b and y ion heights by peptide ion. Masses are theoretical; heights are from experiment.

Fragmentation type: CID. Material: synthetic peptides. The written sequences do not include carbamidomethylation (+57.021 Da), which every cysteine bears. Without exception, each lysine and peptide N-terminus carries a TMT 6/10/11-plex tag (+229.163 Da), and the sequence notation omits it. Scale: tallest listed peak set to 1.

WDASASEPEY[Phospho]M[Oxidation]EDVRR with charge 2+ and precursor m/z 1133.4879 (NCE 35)
531.276 / 1.00 b2
976.457 / 0.85 b7
1290.518 / 0.42 y9
1735.699 / 0.40 y14
430.288 / 0.36 y3
1836.687 / 0.28 b13
1046.432 / 0.24 b15++
1064.423 / 0.24 y7
1202.553 / 0.23 b9
760.383 / 0.15 b5
602.314 / 0.14 b3
847.415 / 0.14 b6
689.346 / 0.11 b4
645.763 / 0.09 y9++
1193.466 / 0.09 y8
416.250 / 0.08 b1
545.315 / 0.08 y4
868.353 / 0.08 y14++
1506.593 / 0.08 y11
1419.561 / 0.07 y10
1073.510 / 0.06 b8
674.358 / 0.05 y5
821.393 / 0.05 y6
1577.630 / 0.05 y12
1721.660 / 0.05 b12
925.867 / 0.04 y15++
1664.662 / 0.04 y13
789.319 / 0.03 y12++
832.835 / 0.03 y13++
1592.618 / 0.03 b11
1850.726 / 0.03 y15
331.220 / 0.02 y2
710.284 / 0.02 y10++
1445.582 / 0.02 b10
1935.756 / 0.02 b14

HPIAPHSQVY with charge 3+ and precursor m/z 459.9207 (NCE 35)
598.841 / 1.00 b9++
367.229 / 0.77 b1
182.081 / 0.17 y1
441.761 / 0.16 b6++
549.306 / 0.13 b8++
289.187 / 0.09 b3++
324.705 / 0.08 b4++
506.267 / 0.08 y9++
281.150 / 0.07 y2
801.389 / 0.05 y7
485.277 / 0.03 b7++
496.240 / 0.03 y4
648.403 / 0.03 b4
730.352 / 0.03 y6
401.198 / 0.01 y7++

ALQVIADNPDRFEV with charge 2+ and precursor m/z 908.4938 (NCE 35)
876.421 / 1.00 y7
940.567 / 0.58 b7
849.954 / 0.43 b13++
641.418 / 0.20 b4
542.350 / 0.18 b3
550.298 / 0.18 y4
754.502 / 0.16 b5
1266.689 / 0.15 b10
711.899 / 0.12 b11++
1175.569 / 0.12 y10
762.378 / 0.10 y6
1054.609 / 0.10 b8
414.291 / 0.09 b2
785.433 / 0.09 b12++
825.540 / 0.09 b6
1062.485 / 0.09 y9
1515.780 / 0.07 y13
301.207 / 0.06 b1
1274.638 / 0.05 y11
531.746 / 0.04 y9++
991.448 / 0.04 y8
1402.696 / 0.03 y12
701.852 / 0.02 y12++
758.394 / 0.02 y13++
665.325 / 0.01 y5
1422.790 / 0.01 b11

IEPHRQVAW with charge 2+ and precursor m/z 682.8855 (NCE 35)
580.841 / 1.00 b8++
893.474 / 0.67 y7
545.322 / 0.56 b7++
472.297 / 0.52 b2
495.788 / 0.23 b6++
1022.517 / 0.17 y8
659.362 / 0.16 y5
343.254 / 0.15 b1
431.758 / 0.12 b5++
706.409 / 0.06 b4
862.510 / 0.04 b5
503.261 / 0.03 y4
569.350 / 0.02 b3
796.421 / 0.02 y6
1089.637 / 0.02 b7
1160.674 / 0.02 b8
205.097 / 0.01 y1
276.134 / 0.01 y2
511.762 / 0.01 y8++
990.568 / 0.01 b6

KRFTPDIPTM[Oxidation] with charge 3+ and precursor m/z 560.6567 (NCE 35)
658.908 / 1.00 b7++
602.366 / 0.67 b6++
757.958 / 0.67 b9++
364.154 / 0.28 y3
477.238 / 0.10 y4
496.326 / 0.06 b4++
166.053 / 0.04 y1
267.101 / 0.03 y2
707.435 / 0.02 b8++
689.317 / 0.01 y6

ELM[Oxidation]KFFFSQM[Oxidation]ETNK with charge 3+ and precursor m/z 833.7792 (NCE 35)
591.366 / 1.00 y3
709.401 / 1.00 b7++
752.917 / 1.00 b8++
816.947 / 1.00 b9++
954.986 / 1.00 b11++
376.276 / 0.50 y1
490.319 / 0.50 y2
635.867 / 0.50 b6++
867.444 / 0.50 y5
1071.062 / 0.50 y13++
1082.535 / 0.50 y7

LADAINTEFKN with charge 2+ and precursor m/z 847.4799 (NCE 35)
781.453 / 1.00 b10++
529.318 / 0.94 b3
1165.641 / 0.75 y8
981.520 / 0.29 y6
637.387 / 0.23 y3
713.440 / 0.23 b5
1351.706 / 0.23 y10
928.530 / 0.22 b7
343.254 / 0.21 b1
600.355 / 0.21 b4
1057.573 / 0.17 b8
414.291 / 0.14 b2
766.430 / 0.14 y4
1094.604 / 0.13 y7
1280.668 / 0.12 y9
827.482 / 0.11 b6
867.477 / 0.11 y5
490.319 / 0.08 y2
1204.641 / 0.07 b9
640.838 / 0.02 y9++
676.356 / 0.02 y10++
491.264 / 0.01 y6++
583.324 / 0.01 y8++

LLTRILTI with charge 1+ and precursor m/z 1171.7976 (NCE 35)
1040.703 / 1.00 b7
713.487 / 0.97 b4
939.655 / 0.41 b6
557.386 / 0.38 b3
456.338 / 0.33 b2
826.571 / 0.25 b5
343.254 / 0.19 b1
716.466 / 0.17 y6
615.419 / 0.10 y5
829.551 / 0.08 y7

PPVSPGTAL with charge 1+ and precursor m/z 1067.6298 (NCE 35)
610.376 / 1.00 b4
936.535 / 0.59 b8
523.344 / 0.38 b3
865.498 / 0.32 b7
764.450 / 0.08 b6
458.261 / 0.05 y5
545.293 / 0.03 y6
707.429 / 0.03 b5
741.414 / 0.02 y8
424.276 / 0.01 b2

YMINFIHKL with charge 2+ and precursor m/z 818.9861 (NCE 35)
753.439 / 1.00 b8++
626.419 / 0.41 y3
739.503 / 0.38 y4
1011.553 / 0.34 b6
898.469 / 0.29 b5
489.360 / 0.27 y2
1000.614 / 0.27 y6
524.274 / 0.25 b2
637.358 / 0.20 b3
751.401 / 0.20 b4
393.234 / 0.18 b1
1113.698 / 0.17 y7
1244.739 / 0.17 y8
1148.612 / 0.16 b7
574.810 / 0.14 b7++
886.571 / 0.13 y5
443.789 / 0.03 y5++
622.873 / 0.03 y8++
557.353 / 0.02 y7++
500.811 / 0.01 y6++

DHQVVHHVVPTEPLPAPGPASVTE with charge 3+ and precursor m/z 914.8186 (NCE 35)
993.542 / 1.00 b16++
757.373 / 0.30 y8
804.428 / 0.20 b12++
640.857 / 0.12 b9++
1070.579 / 0.09 b18++
1280.706 / 0.09 b9
591.323 / 0.06 b8++
925.463 / 0.06 y10
1247.674 / 0.06 b22++
1135.599 / 0.04 y12
1154.624 / 0.04 b20++
1462.742 / 0.04 y15
345.197 / 0.03 b1
808.451 / 0.03 b5
852.955 / 0.03 b13++
1181.638 / 0.03 b8
1198.140 / 0.03 b21++
541.788 / 0.02 b7++
603.298 / 0.02 y6
610.315 / 0.02 b3
739.907 / 0.02 b11++
828.410 / 0.02 y9
945.510 / 0.02 b6
958.023 / 0.02 b15++
1042.068 / 0.02 b17++
1199.629 / 0.02 y23++
473.259 / 0.01 b6++
660.320 / 0.01 y7
689.383 / 0.01 b10++
1264.642 / 0.01 y13

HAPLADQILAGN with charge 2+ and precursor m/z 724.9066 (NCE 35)
538.309 / 1.00 b8++
594.851 / 0.97 b9++
630.369 / 0.71 b10++
481.766 / 0.57 b7++
658.880 / 0.53 b11++
1075.610 / 0.20 b8
438.266 / 0.10 b2
834.467 / 0.10 b6
374.203 / 0.07 y4
648.403 / 0.07 b4
962.526 / 0.07 b7
1011.547 / 0.06 y10
1188.694 / 0.06 b9
615.346 / 0.05 y6
487.287 / 0.04 y5
367.229 / 0.03 b1
417.737 / 0.03 b6++
261.119 / 0.02 y3
535.319 / 0.01 b3
1082.584 / 0.01 y11
1259.731 / 0.01 b10

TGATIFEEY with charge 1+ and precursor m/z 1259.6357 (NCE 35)
1078.562 / 1.00 b8
949.519 / 0.72 b7
673.408 / 0.40 b5
820.477 / 0.40 b6
560.324 / 0.27 b4
459.276 / 0.10 b3
388.239 / 0.03 b2

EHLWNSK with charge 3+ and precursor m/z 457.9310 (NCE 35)
577.351 / 1.00 y3
609.356 / 0.80 b3
398.221 / 0.65 b4++
496.272 / 0.51 b2
376.276 / 0.40 y1
463.308 / 0.36 y2
438.761 / 0.30 y5++
305.182 / 0.15 b3++
382.219 / 0.15 y4++
498.759 / 0.11 b6++
763.430 / 0.11 y4
359.213 / 0.05 b1
248.639 / 0.04 b2++
795.435 / 0.03 b4
188.642 / 0.01 y1++
289.179 / 0.01 y3++